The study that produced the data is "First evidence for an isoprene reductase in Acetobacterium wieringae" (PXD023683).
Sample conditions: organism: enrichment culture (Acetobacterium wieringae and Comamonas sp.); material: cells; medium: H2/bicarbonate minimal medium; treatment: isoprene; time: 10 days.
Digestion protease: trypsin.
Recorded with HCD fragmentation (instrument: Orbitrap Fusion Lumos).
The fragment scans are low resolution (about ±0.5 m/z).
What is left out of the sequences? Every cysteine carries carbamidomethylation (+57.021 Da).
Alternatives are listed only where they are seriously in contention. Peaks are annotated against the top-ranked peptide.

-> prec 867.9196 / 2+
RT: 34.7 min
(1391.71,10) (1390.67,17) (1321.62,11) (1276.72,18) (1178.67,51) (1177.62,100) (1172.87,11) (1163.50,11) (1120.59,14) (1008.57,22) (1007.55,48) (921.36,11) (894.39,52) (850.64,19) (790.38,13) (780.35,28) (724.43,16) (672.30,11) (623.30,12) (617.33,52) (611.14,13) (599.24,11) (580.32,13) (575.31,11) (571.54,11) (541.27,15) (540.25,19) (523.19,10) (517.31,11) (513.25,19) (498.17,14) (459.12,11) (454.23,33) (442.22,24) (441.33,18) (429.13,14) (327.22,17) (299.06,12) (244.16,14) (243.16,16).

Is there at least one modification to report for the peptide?
The answer is no.

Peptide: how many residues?
16 residues in total.

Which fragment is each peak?
327.22: b4-H2O, 441.33: b5-H2O, 442.22: b5-NH3, 454.23: y4, 459.12: b5, 540.25: b6-H2O, 580.32: y10-H2O^2, 599.24: y5-H2O, 617.33: y5, 780.35: y6, 894.39: y7, 1007.55: y8, 1008.57: y8 M+1, 1120.59: y9, 1177.62: y10, 1178.67: y10 M+1, 1276.72: y11, 1390.67: y12, 1391.71: y12 M+1

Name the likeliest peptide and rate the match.
1) ESGANVGLINYYYGSK (99%)

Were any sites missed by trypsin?
It has none.

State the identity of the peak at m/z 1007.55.
The ion at m/z 1007.55 is y8, corresponding to the last 8 residues (INYYYGSK), charge 1+.

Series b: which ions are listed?
b5.

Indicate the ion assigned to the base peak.
Identity of m/z 1177.62: y10 - the last 10 residues (GLINYYYGSK), charge 1+.